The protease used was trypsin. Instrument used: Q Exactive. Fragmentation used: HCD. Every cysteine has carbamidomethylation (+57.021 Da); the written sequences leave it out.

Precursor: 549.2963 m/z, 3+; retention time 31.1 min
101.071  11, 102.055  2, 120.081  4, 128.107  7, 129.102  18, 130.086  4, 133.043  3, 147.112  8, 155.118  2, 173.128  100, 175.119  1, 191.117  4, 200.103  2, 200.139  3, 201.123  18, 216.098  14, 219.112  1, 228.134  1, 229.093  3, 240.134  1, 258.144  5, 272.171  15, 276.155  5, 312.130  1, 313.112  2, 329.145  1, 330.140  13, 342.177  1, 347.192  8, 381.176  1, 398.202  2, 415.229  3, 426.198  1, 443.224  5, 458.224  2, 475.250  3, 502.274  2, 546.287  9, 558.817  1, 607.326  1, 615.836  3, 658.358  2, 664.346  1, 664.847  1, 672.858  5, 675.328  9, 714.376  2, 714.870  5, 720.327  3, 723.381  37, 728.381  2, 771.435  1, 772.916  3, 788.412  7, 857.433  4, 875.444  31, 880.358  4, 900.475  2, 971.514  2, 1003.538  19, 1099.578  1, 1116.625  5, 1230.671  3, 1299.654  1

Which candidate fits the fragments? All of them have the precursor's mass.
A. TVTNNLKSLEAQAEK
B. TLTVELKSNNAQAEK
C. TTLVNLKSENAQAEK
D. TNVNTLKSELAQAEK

A, which is TVTNNLKSLEAQAEK. Tally of matched b and y ions: 19 for A, 6 for B, 6 for C and 14 for D.

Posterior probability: 99%
Peak identities:
101.07 imm. Q
102.06 imm. E
129.10 y1-18
130.09 y1-17
147.11 y1
173.13 a2
200.10 internal AQ
200.14 internal NL-28
201.12 b2
216.10 internal TN
228.13 internal NL
229.09 internal NN
258.14 y2-18
276.16 y2
312.13 internal TNN-18
329.15 internal EAQ
330.14 internal TNN
342.18 internal NNL
347.19 y3
398.20 b4-18
443.22 internal TNNL
458.22 y4-17
475.25 y4
502.27 y9^2+
546.29 y5
558.82 y10^2+
607.33 y11-17^2+
615.84 y11^2+
664.35 y12-17^2+
664.85 y12-17^2+ iso1
672.86 y12^2+
675.33 y6
714.38 y13-18^2+
714.87 y13-17^2+
723.38 y13^2+
771.44 b7
772.92 y14^2+
788.41 y7
857.43 y8-18
875.44 y8
1003.54 y9
1116.63 y10
1230.67 y11